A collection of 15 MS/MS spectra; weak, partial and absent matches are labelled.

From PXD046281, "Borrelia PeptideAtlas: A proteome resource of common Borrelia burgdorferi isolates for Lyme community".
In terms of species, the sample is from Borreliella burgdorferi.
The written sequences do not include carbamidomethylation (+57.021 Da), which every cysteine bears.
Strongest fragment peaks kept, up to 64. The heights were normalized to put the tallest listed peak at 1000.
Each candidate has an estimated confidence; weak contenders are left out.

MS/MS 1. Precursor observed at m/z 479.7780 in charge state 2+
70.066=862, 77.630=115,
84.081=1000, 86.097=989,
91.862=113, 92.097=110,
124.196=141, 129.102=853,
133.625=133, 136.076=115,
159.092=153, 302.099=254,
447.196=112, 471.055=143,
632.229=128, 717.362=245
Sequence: no reliable match

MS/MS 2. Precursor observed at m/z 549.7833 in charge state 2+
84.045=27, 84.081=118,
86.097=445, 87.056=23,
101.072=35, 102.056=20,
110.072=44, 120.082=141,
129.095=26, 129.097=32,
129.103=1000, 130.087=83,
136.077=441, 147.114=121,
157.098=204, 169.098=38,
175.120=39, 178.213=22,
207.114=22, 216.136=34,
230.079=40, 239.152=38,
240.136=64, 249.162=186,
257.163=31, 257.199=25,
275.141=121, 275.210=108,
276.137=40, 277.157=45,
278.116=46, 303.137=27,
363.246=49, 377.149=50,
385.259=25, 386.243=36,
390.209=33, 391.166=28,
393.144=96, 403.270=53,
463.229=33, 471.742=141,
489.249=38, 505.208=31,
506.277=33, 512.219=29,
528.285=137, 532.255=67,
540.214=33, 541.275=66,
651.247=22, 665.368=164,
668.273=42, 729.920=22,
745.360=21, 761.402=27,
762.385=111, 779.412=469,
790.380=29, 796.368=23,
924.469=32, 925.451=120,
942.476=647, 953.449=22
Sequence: [Acetyl]-IYNDFQKK at M+1 0.90
Elemental formula: C51H76N12O15
Cleavages seen: 6 of 7
Fragment annotation:
84.045=27 = imm. Q-NH3, 84.081=118 = imm. K-NH3,
86.097=445 = imm. L/I, 87.056=23 = imm. N,
101.072=35 = imm. Q, 102.056=20 = ?,
110.072=44 = ?, 120.082=141 = imm. F,
129.095=26 = ?, 129.097=32 = ?,
129.103=1000 = y1-H2O+, 130.087=83 = y1-NH3+,
136.077=441 = imm. Y, 147.114=121 = y1+,
157.098=204 = ?, 169.098=38 = ?,
175.120=39 = ?, 178.213=22 = ?,
207.114=22 = ?, 216.136=34 = ?,
230.079=40 = int(ND), 239.152=38 = ?,
240.136=64 = ?, 249.162=186 = ?,
257.163=31 = int(QK), 257.199=25 = y2-H2O+,
275.141=121 = ?, 275.210=108 = y2+,
276.137=40 = int(FQ), 277.157=45 = ?,
278.116=46 = int(YN), 303.137=27 = ?,
363.246=49 = ?, 377.149=50 = int(NDF),
385.259=25 = y3-H2O+, 386.243=36 = y3-NH3+,
390.209=33 = y6++, 391.166=28 = int(DFQ),
393.144=96 = int(YND), 403.270=53 = y3+,
463.229=33 = y7-NH3++, 471.742=141 = y7++,
489.249=38 = ?, 505.208=31 = int(NDFQ),
506.277=33 = ?, 512.219=29 = ?,
528.285=137 = ?, 532.255=67 = ?,
540.214=33 = int(YNDF), 541.275=66 = ?,
651.247=22 = ?, 665.368=164 = y5+,
668.273=42 = ?, 729.920=22 = ?,
745.360=21 = ?, 761.402=27 = y6-H2O+,
762.385=111 = y6-NH3+, 779.412=469 = y6+,
790.380=29 = ?, 796.368=23 = ?,
924.469=32 = y7-H2O+, 925.451=120 = y7-NH3+,
942.476=647 = y7+, 953.449=22 = ?

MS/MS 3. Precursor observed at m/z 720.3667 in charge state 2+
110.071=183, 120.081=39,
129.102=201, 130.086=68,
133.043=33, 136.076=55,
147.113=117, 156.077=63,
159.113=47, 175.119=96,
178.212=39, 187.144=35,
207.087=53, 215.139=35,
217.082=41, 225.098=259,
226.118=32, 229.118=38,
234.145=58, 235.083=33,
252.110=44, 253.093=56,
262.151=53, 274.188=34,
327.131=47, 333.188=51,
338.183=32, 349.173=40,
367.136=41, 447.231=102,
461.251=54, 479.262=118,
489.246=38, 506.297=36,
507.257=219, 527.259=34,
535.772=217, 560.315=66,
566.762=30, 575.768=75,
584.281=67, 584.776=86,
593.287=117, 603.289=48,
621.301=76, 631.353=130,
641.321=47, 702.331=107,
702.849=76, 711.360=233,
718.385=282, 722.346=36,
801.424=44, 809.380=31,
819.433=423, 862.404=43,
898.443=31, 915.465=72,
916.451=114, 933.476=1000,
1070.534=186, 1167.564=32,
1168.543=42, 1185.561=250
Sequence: unidentified

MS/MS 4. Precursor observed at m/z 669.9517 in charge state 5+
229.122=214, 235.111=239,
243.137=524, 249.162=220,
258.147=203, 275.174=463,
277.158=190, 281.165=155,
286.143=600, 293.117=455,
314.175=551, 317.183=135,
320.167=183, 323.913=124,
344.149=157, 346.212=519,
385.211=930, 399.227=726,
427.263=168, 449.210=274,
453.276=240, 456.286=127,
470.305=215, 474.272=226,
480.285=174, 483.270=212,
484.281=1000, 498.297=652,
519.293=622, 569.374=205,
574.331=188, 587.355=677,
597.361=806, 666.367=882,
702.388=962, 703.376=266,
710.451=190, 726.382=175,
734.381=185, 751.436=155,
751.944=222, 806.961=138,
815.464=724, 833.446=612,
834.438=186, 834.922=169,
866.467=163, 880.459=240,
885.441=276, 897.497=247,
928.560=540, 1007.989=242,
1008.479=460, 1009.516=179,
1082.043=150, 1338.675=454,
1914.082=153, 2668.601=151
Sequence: no reliable match

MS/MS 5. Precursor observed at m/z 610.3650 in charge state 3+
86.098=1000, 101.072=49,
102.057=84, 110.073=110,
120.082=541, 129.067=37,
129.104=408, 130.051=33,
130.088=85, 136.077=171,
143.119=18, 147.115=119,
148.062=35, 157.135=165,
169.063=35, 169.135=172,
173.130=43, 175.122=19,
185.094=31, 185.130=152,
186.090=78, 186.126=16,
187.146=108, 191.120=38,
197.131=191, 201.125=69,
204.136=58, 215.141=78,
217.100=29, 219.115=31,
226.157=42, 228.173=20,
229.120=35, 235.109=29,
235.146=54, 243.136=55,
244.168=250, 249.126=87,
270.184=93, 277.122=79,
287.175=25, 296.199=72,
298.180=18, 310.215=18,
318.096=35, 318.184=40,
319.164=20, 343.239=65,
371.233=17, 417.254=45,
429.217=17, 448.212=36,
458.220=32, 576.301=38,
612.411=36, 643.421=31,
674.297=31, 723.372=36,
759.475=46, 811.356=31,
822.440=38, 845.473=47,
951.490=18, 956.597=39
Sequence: no reliable match

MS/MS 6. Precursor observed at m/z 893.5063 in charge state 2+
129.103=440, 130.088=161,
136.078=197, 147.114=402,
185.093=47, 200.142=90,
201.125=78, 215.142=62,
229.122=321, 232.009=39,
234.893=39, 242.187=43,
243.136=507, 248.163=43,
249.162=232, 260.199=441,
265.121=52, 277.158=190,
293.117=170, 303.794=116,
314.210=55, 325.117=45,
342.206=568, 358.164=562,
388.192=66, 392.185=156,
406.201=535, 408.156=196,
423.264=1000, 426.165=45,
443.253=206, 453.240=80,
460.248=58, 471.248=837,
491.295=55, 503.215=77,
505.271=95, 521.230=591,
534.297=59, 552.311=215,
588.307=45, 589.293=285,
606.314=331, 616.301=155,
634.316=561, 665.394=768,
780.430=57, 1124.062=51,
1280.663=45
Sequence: unidentified

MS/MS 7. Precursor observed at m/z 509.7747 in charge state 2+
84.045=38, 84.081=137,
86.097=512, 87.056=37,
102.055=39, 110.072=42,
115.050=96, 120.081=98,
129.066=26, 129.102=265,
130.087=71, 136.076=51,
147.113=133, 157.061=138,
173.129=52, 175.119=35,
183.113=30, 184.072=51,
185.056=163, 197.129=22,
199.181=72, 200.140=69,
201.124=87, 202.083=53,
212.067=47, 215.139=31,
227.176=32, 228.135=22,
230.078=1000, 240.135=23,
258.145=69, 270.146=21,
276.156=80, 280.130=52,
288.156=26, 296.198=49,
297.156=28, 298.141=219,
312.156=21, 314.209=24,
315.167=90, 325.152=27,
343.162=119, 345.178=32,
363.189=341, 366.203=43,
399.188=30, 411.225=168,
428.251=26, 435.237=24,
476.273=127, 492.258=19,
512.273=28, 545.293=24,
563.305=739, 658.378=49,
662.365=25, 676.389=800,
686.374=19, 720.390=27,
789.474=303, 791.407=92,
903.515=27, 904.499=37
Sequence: NN[Deamidated]ILSISEK 0.65; alternatively N[Deamidated]NILSISEK 0.30
The peaks do not settle the modification site.
Fragment annotation, assuming the first:
84.045=38 = imm. E-H2O, 84.081=137 = imm. K-NH3,
86.097=512 = imm. L/I, 87.056=37 = a1+,
102.055=39 = imm. E, 110.072=42 = ?,
115.050=96 = ?, 120.081=98 = ?,
129.066=26 = ?, 129.102=265 = y1-H2O+,
130.087=71 = y1-NH3+, 136.076=51 = ?,
147.113=133 = y1+, 157.061=138 = ?,
173.129=52 = int(LS-CO), 175.119=35 = ?,
183.113=30 = int(LS-H2O), 184.072=51 = ?,
185.056=163 = ?, 197.129=22 = ?,
199.181=72 = int(IL-CO), 200.140=69 = ?,
201.124=87 = int(LS), 202.083=53 = a2+,
212.067=47 = b2-H2O+, 215.139=31 = ?,
227.176=32 = int(IL), 228.135=22 = ?,
230.078=1000 = b2+, 240.135=23 = ?,
258.145=69 = y2-H2O+, 270.146=21 = int(SIS-H2O),
276.156=80 = y2+, 280.130=52 = ?,
288.156=26 = int(SIS), 296.198=49 = int(ILS-H2O),
297.156=28 = ?, 298.141=219 = ?,
312.156=21 = ?, 314.209=24 = int(ILS),
315.167=90 = a3+, 325.152=27 = b3-H2O+,
343.162=119 = b3+, 345.178=32 = y3-H2O+,
363.189=341 = y3+, 366.203=43 = ?,
399.188=30 = ?, 411.225=168 = ?,
428.251=26 = ?, 435.237=24 = ?,
476.273=127 = y4+, 492.258=19 = ?,
512.273=28 = ?, 545.293=24 = y5-H2O+,
563.305=739 = y5+, 658.378=49 = y6-H2O+,
662.365=25 = ?, 676.389=800 = y6+,
686.374=19 = ?, 720.390=27 = ?,
789.474=303 = y7+, 791.407=92 = ?,
903.515=27 = ?, 904.499=37 = y8+

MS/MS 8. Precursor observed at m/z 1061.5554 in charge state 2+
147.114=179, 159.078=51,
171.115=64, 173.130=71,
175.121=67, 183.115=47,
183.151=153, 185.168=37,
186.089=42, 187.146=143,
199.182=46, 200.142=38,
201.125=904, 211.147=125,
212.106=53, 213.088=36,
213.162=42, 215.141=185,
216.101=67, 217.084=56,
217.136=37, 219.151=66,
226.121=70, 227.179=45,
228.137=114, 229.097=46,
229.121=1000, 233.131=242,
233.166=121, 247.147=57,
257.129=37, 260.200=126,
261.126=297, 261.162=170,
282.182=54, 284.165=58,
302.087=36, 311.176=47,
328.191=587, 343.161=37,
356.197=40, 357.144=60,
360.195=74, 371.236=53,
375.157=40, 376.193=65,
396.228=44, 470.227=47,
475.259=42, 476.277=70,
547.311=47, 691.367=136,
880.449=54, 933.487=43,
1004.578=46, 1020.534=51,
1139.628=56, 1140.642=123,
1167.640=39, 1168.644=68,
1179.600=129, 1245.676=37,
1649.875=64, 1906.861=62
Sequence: unknown

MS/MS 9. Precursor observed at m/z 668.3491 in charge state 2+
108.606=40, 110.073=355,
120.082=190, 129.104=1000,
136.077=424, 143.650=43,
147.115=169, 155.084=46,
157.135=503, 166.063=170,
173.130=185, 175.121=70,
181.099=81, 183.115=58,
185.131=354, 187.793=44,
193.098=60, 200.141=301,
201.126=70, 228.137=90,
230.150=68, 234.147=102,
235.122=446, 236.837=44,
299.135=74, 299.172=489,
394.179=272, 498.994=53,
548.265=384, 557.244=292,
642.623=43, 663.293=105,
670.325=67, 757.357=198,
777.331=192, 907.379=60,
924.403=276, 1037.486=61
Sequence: no reliable match

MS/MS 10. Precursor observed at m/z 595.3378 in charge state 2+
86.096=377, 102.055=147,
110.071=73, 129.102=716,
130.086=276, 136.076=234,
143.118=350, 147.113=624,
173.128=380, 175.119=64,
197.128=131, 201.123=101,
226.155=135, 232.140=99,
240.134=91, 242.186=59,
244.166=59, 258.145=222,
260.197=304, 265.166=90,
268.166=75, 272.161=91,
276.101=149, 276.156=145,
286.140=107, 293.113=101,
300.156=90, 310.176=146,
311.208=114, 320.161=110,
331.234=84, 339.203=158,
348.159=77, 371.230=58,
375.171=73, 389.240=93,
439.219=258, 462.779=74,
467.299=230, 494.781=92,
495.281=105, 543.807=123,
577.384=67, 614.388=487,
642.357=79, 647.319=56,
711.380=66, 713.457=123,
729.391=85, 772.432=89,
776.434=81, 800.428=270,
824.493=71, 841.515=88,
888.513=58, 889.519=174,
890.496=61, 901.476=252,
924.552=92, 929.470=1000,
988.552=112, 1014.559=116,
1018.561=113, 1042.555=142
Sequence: SIM[Oxidation]QVPKLEK at M+1 0.99
Elemental formula: C52H93N13O16S
Cleavages seen: 7 of 9
Fragment annotation:
86.096=377 = imm. L/I, 102.055=147 = imm. E,
110.071=73 = ?, 129.102=716 = y1-H2O+,
130.086=276 = y1-NH3+, 136.076=234 = ?,
143.118=350 = ?, 147.113=624 = y1+,
173.128=380 = a2+, 175.119=64 = ?,
197.128=131 = ?, 201.123=101 = b2+,
226.155=135 = ?, 232.140=99 = ?,
240.134=91 = ?, 242.186=59 = ?,
244.166=59 = ?, 258.145=222 = y2-H2O+,
260.197=304 = ?, 265.166=90 = ?,
268.166=75 = ?, 272.161=91 = ?,
276.101=149 = ?, 276.156=145 = y2+,
286.140=107 = ?, 293.113=101 = ?,
300.156=90 = ?, 310.176=146 = ?,
311.208=114 = ?, 320.161=110 = a3+,
331.234=84 = ?, 339.203=158 = ?,
348.159=77 = b3+, 371.230=58 = y3-H2O+,
375.171=73 = int(M[Oxidation]QV), 389.240=93 = y3+,
439.219=258 = ?, 462.779=74 = y8-CH4SO++,
467.299=230 = ?, 494.781=92 = y8++,
495.281=105 = y8++ M+1, 543.807=123 = ?,
577.384=67 = ?, 614.388=487 = y5+,
642.357=79 = ?, 647.319=56 = ?,
711.380=66 = ?, 713.457=123 = y6+,
729.391=85 = ?, 772.432=89 = a7+,
776.434=81 = ?, 800.428=270 = b7+,
824.493=71 = y7-NH3+, 841.515=88 = y7+,
888.513=58 = ?, 889.519=174 = ?,
890.496=61 = ?, 901.476=252 = ?,
924.552=92 = y8-CH4SO+, 929.470=1000 = ?,
988.552=112 = y8+, 1014.559=116 = a9+,
1018.561=113 = ?, 1042.555=142 = b9+

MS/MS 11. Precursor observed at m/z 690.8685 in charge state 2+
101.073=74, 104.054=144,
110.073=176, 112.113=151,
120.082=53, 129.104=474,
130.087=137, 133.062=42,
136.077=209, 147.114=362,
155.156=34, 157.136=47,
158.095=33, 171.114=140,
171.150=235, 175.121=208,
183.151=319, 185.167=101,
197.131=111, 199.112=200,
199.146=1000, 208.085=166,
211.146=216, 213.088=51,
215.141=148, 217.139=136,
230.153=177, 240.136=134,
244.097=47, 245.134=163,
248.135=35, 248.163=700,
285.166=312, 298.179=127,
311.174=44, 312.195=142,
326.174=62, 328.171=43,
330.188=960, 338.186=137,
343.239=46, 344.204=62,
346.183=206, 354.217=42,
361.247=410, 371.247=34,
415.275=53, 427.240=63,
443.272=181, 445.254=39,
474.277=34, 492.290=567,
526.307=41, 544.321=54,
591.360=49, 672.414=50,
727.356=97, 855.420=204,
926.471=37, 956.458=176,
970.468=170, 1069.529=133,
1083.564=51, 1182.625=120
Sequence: none found

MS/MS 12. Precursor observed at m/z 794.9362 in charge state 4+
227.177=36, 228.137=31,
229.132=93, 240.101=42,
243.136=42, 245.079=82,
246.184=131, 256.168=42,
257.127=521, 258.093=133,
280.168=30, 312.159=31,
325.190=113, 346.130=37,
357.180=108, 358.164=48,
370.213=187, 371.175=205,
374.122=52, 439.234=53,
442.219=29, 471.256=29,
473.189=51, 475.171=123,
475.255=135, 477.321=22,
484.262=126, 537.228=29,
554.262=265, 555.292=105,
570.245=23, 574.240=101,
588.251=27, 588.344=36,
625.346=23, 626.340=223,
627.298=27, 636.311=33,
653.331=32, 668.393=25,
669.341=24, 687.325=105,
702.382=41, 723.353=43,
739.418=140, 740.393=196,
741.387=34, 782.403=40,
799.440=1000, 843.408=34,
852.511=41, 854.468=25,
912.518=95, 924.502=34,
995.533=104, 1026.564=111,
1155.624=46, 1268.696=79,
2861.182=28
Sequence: NAALPCILAALLTDEEVILENIPNINDVK at M+1 0.99
Elemental formula: C140H235N35O46S
Cleavages seen: 15 of 28
Fragment annotation:
227.177=36 = int(IL), 228.137=31 = int(NI),
229.132=93 = a3+, 240.101=42 = b3-NH3+,
243.136=42 = int(LE), 245.079=82 = int(DE),
246.184=131 = y2+, 256.168=42 = int(AAL),
257.127=521 = b3+, 258.093=133 = int(PC),
280.168=30 = ?, 312.159=31 = ?,
325.190=113 = int(NIP), 346.130=37 = int(TDE),
357.180=108 = int(LEN), 358.164=48 = int(EEV),
370.213=187 = b4+, 371.175=205 = int(LPC),
374.122=52 = int(DEE), 439.234=53 = int(NIPN),
442.219=29 = int(ALPC), 471.256=29 = int(EEVI),
473.189=51 = int(DEEV), 475.171=123 = int(TDEE),
475.255=135 = y4+, 477.321=22 = ?,
484.262=126 = int(LPCI), 537.228=29 = ?,
554.262=265 = int(PNIND), 555.292=105 = ?,
570.245=23 = ?, 574.240=101 = ?,
588.251=27 = ?, 588.344=36 = y5+,
625.346=23 = ?, 626.340=223 = y11-NH3++,
627.298=27 = b6+, 636.311=33 = ?,
653.331=32 = int(PNINDV), 668.393=25 = ?,
669.341=24 = ?, 687.325=105 = ?,
702.382=41 = y6+, 723.353=43 = b7-NH3+,
739.418=140 = ?, 740.393=196 = b7+,
741.387=34 = b7+ M+1, 782.403=40 = y7-NH3+,
799.440=1000 = y7+, 843.408=34 = ?,
852.511=41 = ?, 854.468=25 = ?,
912.518=95 = y8+, 924.502=34 = b9+,
995.533=104 = b10+, 1026.564=111 = y9+,
1155.624=46 = y10+, 1268.696=79 = y11+,
2861.182=28 = ?

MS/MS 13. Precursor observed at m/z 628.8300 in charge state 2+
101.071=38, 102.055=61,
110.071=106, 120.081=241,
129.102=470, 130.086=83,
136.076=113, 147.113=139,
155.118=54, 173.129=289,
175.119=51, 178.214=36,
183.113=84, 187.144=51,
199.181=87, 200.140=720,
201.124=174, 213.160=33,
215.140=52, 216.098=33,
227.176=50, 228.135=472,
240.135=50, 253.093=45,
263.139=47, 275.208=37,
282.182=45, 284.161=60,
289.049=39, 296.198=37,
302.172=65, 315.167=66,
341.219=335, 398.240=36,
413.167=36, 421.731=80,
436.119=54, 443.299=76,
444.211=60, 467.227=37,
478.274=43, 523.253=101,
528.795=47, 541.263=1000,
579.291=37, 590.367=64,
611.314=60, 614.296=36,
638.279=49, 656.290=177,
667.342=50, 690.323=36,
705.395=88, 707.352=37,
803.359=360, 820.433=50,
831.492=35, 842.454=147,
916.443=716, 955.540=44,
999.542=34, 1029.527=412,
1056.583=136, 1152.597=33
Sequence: unknown

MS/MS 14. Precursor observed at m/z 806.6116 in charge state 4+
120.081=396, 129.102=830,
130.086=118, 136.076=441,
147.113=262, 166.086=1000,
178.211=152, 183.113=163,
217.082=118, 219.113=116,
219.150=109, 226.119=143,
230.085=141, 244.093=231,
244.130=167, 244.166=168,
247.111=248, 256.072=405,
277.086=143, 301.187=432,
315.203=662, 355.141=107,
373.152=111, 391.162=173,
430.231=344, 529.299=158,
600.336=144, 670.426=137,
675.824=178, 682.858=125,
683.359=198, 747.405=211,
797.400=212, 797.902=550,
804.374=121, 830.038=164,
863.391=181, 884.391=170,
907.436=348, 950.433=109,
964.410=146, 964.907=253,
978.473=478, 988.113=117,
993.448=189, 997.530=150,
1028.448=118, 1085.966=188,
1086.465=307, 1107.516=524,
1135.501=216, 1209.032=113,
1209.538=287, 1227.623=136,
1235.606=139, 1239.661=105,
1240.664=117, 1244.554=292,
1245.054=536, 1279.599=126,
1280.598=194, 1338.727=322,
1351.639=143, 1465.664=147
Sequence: VM[Oxidation]ENFVAFVDKCCAADDKEACFAVEGPK 0.99
Elemental formula: C138H211N35O46S4
Cleavages seen: 22 of 27
Fragment annotation:
120.081=396 = imm. F, 129.102=830 = y1-H2O+,
130.086=118 = y1-NH3+, 136.076=441 = ?,
147.113=262 = y1+, 166.086=1000 = ?,
178.211=152 = ?, 183.113=163 = b2-CH4SO+,
217.082=118 = ?, 219.113=116 = ?,
219.150=109 = ?, 226.119=143 = ?,
230.085=141 = ?, 244.093=231 = ?,
244.130=167 = ?, 244.166=168 = y2+,
247.111=248 = b2+, 256.072=405 = ?,
277.086=143 = ?, 301.187=432 = y3+,
315.203=662 = ?, 355.141=107 = ?,
373.152=111 = int(ENF-H2O), 391.162=173 = int(ENF),
430.231=344 = y4+, 529.299=158 = y5+,
600.336=144 = y6+, 670.426=137 = ?,
675.824=178 = y12++, 682.858=125 = ?,
683.359=198 = ?, 747.405=211 = y7+,
797.400=212 = ?, 797.902=550 = ?,
804.374=121 = y15++, 830.038=164 = y22+++,
863.391=181 = ?, 884.391=170 = y16++,
907.436=348 = y8+, 950.433=109 = ?,
964.410=146 = y17++, 964.907=253 = y17++ M+1,
978.473=478 = y9+, 988.113=117 = ?,
993.448=189 = ?, 997.530=150 = ?,
1028.448=118 = y18++, 1085.966=188 = y19++,
1086.465=307 = y19++ M+1, 1107.516=524 = y10+,
1135.501=216 = y20++, 1209.032=113 = y21++,
1209.538=287 = y21++ M+1, 1227.623=136 = ?,
1235.606=139 = y11+, 1239.661=105 = ?,
1240.664=117 = ?, 1244.554=292 = y22++,
1245.054=536 = y22++ M+1, 1279.599=126 = b11-NH3+,
1280.598=194 = b11-NH3+ M+1, 1338.727=322 = ?,
1351.639=143 = ?, 1465.664=147 = y13+

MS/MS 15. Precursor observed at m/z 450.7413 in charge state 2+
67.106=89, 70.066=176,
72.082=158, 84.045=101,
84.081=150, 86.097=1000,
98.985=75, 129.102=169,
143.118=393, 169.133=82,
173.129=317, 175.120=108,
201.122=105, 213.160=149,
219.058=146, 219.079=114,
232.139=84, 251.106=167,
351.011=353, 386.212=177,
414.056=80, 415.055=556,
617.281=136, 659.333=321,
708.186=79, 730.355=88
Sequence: GIIACPGGR 0.99
Elemental formula: C37H65N13O11S
Cleavages seen: 5 of 8
Fragment annotation:
67.106=89 = ?, 70.066=176 = imm. P,
72.082=158 = ?, 84.045=101 = ?,
84.081=150 = ?, 86.097=1000 = imm. L/I,
98.985=75 = ?, 129.102=169 = ?,
143.118=393 = a2+, 169.133=82 = ?,
173.129=317 = ?, 175.120=108 = y1+,
201.122=105 = ?, 213.160=149 = ?,
219.058=146 = ?, 219.079=114 = ?,
232.139=84 = y2+, 251.106=167 = ?,
351.011=353 = ?, 386.212=177 = y4+,
414.056=80 = ?, 415.055=556 = ?,
617.281=136 = y6+, 659.333=321 = ?,
708.186=79 = ?, 730.355=88 = y7+